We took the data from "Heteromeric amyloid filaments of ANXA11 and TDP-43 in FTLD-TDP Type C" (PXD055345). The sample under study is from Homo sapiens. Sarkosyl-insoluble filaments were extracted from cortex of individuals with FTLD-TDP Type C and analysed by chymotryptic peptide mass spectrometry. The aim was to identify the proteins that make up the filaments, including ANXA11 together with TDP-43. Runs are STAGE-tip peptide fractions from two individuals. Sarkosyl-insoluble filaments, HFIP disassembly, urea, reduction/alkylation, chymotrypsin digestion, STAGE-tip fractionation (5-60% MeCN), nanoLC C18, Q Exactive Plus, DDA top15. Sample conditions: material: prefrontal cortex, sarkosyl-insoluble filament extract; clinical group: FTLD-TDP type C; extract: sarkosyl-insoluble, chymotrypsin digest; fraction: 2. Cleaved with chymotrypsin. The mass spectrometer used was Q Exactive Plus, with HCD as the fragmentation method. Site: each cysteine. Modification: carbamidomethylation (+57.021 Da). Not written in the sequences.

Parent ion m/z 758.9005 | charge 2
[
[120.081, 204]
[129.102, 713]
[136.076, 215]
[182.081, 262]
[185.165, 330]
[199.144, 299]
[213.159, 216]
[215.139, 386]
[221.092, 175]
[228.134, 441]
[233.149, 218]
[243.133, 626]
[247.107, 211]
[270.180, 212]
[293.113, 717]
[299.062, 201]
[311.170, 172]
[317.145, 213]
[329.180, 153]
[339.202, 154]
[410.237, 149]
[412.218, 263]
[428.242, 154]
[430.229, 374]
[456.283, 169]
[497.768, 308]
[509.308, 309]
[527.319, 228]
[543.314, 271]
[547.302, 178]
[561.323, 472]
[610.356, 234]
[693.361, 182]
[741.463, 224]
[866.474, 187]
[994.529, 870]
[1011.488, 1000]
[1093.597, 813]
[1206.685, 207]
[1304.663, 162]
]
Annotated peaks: 182.081 is y1 +Y, 866.474 is b8, 994.529 is b10 +AG, 497.768 is b10^2, 1093.597 is b11 +V, 547.302 is b11^2, 1206.685 is b12 +L, 293.113 is y2-H2O, 228.134 is int. AGV, 270.180 is int. GVL, 136.076 is imm. Y
Putative IDs: {"KLQQPEAAAGVLEY": "90%"}
PTMs: none
Molecular formula: C68H109N17O22
Calculated monoisotopic mass: 1515.7933 Da
Protein match: Serine/threonine-protein kinase mTOR (MTOR, P42345)
Precursor neutral mass: 1515.786 Da
Termini: one end was not made by the enzyme
Order not fixed by the main ion series: K1-A8, A9-G10